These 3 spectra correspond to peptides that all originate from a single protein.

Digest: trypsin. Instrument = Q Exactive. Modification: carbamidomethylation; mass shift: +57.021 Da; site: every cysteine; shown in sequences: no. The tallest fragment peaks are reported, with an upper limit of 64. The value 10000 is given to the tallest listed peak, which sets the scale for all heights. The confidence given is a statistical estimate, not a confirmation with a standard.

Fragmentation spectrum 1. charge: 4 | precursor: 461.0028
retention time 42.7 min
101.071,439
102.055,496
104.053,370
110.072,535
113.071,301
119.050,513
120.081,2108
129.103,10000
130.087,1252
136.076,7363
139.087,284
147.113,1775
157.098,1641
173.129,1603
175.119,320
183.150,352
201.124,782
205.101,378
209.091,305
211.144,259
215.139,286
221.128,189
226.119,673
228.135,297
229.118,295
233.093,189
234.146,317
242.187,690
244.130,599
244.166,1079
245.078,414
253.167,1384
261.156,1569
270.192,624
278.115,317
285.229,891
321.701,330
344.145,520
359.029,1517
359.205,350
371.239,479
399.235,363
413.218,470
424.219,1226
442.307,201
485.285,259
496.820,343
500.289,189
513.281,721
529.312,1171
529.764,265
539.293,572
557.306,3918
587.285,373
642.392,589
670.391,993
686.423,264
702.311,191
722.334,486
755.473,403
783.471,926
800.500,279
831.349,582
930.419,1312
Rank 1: LRETGILKVEDYYNK (99%)
Peak identities: 129.103 [y1-H2O] | 136.076 [imm Y] | 557.306 [b5] | 147.113 [y1] | 261.156 [y2] | 253.167 [b2-NH3] | 930.419 [y7] | 130.087 [y1-NH3] | 424.219 [y3] | 529.312 [a5] | 670.391 [b6] | 783.471 [b7] | 201.124 [internal VE-CO] | 242.187 [internal LK] | 270.192 [b2] | 244.130 [y2-NH3] | 642.392 [a6] | 831.349 [y6] | 539.293 [b5-H2O] | 344.145 [internal VED] | 102.055 [imm E] | 371.239 [a3] | 245.078 [internal ED] | 587.285 [y4] | 399.235 [b3] | 496.820 [b9-H2O^2] | 278.115 [internal YN] | 229.118 [internal VE] | 529.764 [y8^2] | 702.311 [y5] | 500.289 [b4]

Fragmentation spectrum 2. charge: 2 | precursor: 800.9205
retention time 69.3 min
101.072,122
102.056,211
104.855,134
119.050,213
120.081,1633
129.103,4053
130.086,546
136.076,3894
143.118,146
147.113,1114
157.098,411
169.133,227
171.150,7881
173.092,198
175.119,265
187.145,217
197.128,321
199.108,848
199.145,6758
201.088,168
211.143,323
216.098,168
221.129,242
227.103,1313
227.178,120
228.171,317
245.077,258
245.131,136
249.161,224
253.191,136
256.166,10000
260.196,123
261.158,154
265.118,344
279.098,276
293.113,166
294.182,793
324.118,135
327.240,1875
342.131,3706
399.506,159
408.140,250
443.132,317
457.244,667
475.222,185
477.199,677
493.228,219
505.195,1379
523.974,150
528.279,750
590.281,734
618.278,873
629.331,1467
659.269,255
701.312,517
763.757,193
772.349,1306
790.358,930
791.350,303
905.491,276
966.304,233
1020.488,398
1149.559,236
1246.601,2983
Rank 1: VVGVPEDYLTAYFK (99%)
Peak identities: 256.166 [b3] | 171.150 [a2] | 199.145 [b2] | 129.103 [y1-H2O] | 136.076 [imm Y] | 342.131 [internal PED] | 1246.601 [y10] | 120.081 [imm F] | 629.331 [y5] | 505.195 [internal PEDY] | 227.103 [internal PE] | 147.113 [y1] | 618.278 [internal PEDYL] | 199.108 [internal PE-CO] | 294.182 [y2] | 528.279 [y4] | 457.244 [y3] | 130.086 [y1-NH3] | 157.098 [internal VG] | 197.128 [internal VP] | 228.171 [a3] | 279.098 [internal DY] | 245.077 [internal ED] | 408.140 [internal EDY] | 1149.559 [y9] | 169.133 [internal VP-CO] | 493.228 [internal DYLT] | 102.056 [imm E] | 173.092 [internal TA] | 324.118 [internal PED-H2O]

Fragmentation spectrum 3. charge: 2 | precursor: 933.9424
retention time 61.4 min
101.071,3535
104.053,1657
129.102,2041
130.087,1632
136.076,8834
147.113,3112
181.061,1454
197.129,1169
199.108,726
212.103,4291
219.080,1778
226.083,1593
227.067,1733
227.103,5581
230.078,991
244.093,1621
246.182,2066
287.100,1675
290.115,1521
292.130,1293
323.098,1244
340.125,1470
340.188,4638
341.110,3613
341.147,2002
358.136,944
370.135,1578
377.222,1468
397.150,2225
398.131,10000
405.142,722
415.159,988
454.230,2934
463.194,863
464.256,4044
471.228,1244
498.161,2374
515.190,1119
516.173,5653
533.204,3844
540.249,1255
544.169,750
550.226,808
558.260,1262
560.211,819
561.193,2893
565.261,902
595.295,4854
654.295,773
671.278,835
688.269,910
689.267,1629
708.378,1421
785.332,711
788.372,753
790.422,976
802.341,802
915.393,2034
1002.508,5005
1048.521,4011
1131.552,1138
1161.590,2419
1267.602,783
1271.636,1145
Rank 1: QDNGYQINPEIMSMVK (99%)
Peak identities: 398.131 [b4-NH3] | 136.076 [imm Y] | 227.103 [internal PE] | 595.295 [y5] | 340.188 [internal PEI] | 212.103 [internal NP] | 464.256 [y4] | 1048.521 [y9] | 341.110 [b3-NH3] | 101.071 [a1] | 147.113 [y1] | 454.230 [internal INPE] | 561.193 [b5-NH3] | 397.150 [b4-H2O] | 246.182 [y2] | 129.102 [y1-H2O] | 915.393 [b8-H2O] | 341.147 [internal NPE] | 219.080 [internal MS] | 227.067 [b2-NH3] | 287.100 [internal DNG] | 104.053 [imm M] | 130.087 [y1-NH3] | 244.093 [b2] | 226.083 [b2-H2O] | 340.125 [b3-H2O] | 377.222 [y3] | 708.378 [y6] | 292.130 [internal YQ] | 558.260 [internal PEIMS] | 471.228 [internal PEIM] | 230.078 [internal DN] | 415.159 [b4] | 358.136 [b3] | 688.269 [b6-H2O] | 463.194 [internal NGYQ] | 560.211 [b5-H2O] | 802.341 [b7-NH3] | 199.108 [internal PE-CO]

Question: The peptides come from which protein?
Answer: protein-glutamate O-methyltransferase (cheR, A0A0B7GS86, Treponema phagedenis).

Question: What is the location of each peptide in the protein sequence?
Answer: LRETGILKVEDYYNK (40-54), VVGVPEDYLTAYFK (161-174), QDNGYQINPEIMSMVK (176-191).

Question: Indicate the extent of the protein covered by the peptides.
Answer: Sequence coverage: 45/270 residues, 17%.